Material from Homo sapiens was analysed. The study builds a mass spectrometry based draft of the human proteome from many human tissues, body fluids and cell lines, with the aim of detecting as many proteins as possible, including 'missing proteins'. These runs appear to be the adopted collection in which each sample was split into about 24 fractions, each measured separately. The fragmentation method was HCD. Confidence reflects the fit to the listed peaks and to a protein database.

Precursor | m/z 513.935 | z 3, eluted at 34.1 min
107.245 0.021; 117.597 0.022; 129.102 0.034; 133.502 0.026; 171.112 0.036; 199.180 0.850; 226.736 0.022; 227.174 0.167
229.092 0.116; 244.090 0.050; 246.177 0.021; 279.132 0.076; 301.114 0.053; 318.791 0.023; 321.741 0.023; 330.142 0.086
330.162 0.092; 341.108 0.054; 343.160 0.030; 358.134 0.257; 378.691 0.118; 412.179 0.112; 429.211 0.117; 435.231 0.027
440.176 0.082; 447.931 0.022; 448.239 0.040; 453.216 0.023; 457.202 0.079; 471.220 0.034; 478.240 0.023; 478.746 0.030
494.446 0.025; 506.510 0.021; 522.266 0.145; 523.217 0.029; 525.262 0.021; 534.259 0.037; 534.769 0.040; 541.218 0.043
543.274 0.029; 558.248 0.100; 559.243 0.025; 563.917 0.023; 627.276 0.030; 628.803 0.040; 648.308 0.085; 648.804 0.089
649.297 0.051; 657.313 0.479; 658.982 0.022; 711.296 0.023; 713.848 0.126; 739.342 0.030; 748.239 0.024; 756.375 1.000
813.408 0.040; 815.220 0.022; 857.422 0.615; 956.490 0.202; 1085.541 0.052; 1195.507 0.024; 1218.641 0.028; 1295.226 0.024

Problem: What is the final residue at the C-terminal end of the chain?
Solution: The residue is tyrosine (Y).

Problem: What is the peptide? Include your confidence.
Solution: {"IIGGNEVTPHSRPY": 0.99}

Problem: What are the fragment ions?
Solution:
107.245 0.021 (unknown); 117.597 0.022 (unknown); 129.102 0.034 (unknown); 133.502 0.026 (unknown); 171.112 0.036 (IG internal); 199.180 0.850 (a2); 226.736 0.022 (unknown); 227.174 0.167 (b2)
229.092 0.116 (GGN internal); 244.090 0.050 (NE internal); 246.177 0.021 (unknown); 279.132 0.076 (y2); 301.114 0.053 (GNE internal); 318.791 0.023 (unknown); 321.741 0.023 (unknown); 330.142 0.086 (unknown)
330.162 0.092 (y5++); 341.108 0.054 (unknown); 343.160 0.030 (NEV internal); 358.134 0.257 (GGNE internal); 378.691 0.118 (y6++); 412.179 0.112 (unknown); 429.211 0.117 (y7++); 435.231 0.027 (y3)
440.176 0.082 (unknown); 447.931 0.022 (unknown); 448.239 0.040 (unknown); 453.216 0.023 (unknown); 457.202 0.079 (unknown); 471.220 0.034 (unknown); 478.240 0.023 (unknown); 478.746 0.030 (y8++)
494.446 0.025 (unknown); 506.510 0.021 (unknown); 522.266 0.145 (y4); 523.217 0.029 (unknown); 525.262 0.021 (unknown); 534.259 0.037 (y9-H2O++); 534.769 0.040 (unknown); 541.218 0.043 (unknown)
543.274 0.029 (y9++); 558.248 0.100 (unknown); 559.243 0.025 (unknown); 563.917 0.023 (unknown); 627.276 0.030 (unknown); 628.803 0.040 (y11++); 648.308 0.085 (y12-H2O++); 648.804 0.089 (y12-NH3++)
649.297 0.051 (unknown); 657.313 0.479 (y12++); 658.982 0.022 (unknown); 711.296 0.023 (unknown); 713.848 0.126 (y13++); 739.342 0.030 (y6-NH3); 748.239 0.024 (unknown); 756.375 1.000 (y6)
813.408 0.040 (unknown); 815.220 0.022 (unknown); 857.422 0.615 (y7); 956.490 0.202 (y8); 1085.541 0.052 (y9); 1195.507 0.024 (unknown); 1218.641 0.028 (unknown); 1295.226 0.024 (unknown)

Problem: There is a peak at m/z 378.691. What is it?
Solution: The ion at m/z 378.691 is y6++, corresponding to the last 6 residues (PHSRPY), charge 2+.